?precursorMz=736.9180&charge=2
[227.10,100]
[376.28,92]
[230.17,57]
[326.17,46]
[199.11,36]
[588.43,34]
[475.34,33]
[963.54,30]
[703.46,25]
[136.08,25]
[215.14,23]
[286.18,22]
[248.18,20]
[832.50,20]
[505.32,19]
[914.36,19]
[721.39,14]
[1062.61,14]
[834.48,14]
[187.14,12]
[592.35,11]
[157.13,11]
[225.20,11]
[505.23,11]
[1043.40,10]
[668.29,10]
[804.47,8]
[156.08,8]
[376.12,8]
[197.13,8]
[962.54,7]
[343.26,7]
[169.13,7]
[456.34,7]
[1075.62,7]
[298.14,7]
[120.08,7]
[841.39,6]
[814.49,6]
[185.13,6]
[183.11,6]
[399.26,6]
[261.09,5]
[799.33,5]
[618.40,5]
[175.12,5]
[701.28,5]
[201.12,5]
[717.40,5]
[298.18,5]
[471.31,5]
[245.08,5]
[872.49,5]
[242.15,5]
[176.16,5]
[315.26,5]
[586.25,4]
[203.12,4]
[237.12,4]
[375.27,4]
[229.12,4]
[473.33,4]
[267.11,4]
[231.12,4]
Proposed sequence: LAPEVMEDLVK(+229.16) - near certain, 99%
Chemical formula: C63[13C]4H114N13[15N]O20S; Precursor mass error: +3.8 ppm; Cleavages seen: 8 of 10; Protein's organism: Mus musculus; Precursor neutral mass: 1471.821 Da
Fragment matches: a2 (157.13), b2 (185.13), cleaved tag (230.17), int. APE (298.14), int. PEV (326.17), int. MED (376.12), y1 (376.28), y2 (475.34), int. PEVME (586.25), y3 (588.43), int. PEVMED (701.28), y4 (703.46), y5-H2O (814.49), y5 (832.50), y6 (963.54), y7 (1062.61)

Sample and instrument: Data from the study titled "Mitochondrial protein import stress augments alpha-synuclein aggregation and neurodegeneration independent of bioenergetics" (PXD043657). Taxonomy: Mus musculus. Sample details: material: spinal cord, Triton X-100 insoluble fraction; extract: 0.5% Triton X-100 insoluble fraction. The sample was digested using trypsin. Acquisition instrument: Orbitrap Fusion Lumos.